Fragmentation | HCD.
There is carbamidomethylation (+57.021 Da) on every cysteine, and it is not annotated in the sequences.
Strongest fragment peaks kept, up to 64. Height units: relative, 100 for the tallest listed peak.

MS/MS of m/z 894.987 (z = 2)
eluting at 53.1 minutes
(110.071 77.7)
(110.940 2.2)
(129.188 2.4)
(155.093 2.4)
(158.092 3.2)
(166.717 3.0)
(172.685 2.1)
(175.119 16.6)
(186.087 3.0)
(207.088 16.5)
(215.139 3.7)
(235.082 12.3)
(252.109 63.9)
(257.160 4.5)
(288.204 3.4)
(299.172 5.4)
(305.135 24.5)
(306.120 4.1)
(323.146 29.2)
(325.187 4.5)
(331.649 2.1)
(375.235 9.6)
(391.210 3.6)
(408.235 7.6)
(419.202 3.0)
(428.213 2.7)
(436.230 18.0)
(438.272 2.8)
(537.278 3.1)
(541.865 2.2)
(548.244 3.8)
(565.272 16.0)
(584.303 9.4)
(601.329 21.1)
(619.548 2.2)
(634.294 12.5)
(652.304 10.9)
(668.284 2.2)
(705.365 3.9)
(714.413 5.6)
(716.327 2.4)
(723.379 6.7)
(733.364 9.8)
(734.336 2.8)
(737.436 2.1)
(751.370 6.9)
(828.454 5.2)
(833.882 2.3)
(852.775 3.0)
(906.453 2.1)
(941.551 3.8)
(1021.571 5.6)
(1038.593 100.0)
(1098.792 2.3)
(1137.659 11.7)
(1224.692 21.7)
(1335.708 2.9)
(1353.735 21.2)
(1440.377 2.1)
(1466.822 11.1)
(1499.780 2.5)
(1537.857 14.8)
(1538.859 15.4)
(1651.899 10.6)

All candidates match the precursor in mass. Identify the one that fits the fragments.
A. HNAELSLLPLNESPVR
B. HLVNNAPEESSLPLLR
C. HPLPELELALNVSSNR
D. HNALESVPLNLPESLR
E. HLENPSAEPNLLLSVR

Best fit: D
Looking at matched b and y ions, we get 10 for A, 3 for B, 2 for C, 19 for D and 2 for E.

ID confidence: 99%
Marked peaks: 175.119 = y1+, 288.204 = y2+, 375.235 = y3+, 601.329 = y5+, 714.413 = y6+, 828.454 = y7+, 1038.593 = y9+, 1137.659 = y10+, 1224.692 = y11+, 1353.735 = y12+, 1466.822 = y13+, 1537.857 = y14+, 1651.899 = y15+, 252.109 = b2+, 323.146 = b3+, 436.230 = b4+, 565.272 = b5+, 652.304 = b6+, 751.370 = b7+, 158.092 = y1-NH3+, 584.303 = y5-NH3+, 1021.571 = y9-NH3+, 235.082 = b2-NH3+, 305.135 = b3-H2O+, 306.120 = b3-NH3+, 419.202 = b4-NH3+, 548.244 = b5-NH3+, 634.294 = b6-H2O+, 733.364 = b7-H2O+, 408.235 = a4+, 537.278 = a5+, 723.379 = a7+, 186.087 = NA internal, 299.172 = NAL internal, 325.187 = PLN internal, 428.213 = NALE internal, 438.272 = PLNL internal, 110.071 = immonium H, 1538.859 = y14+ M+1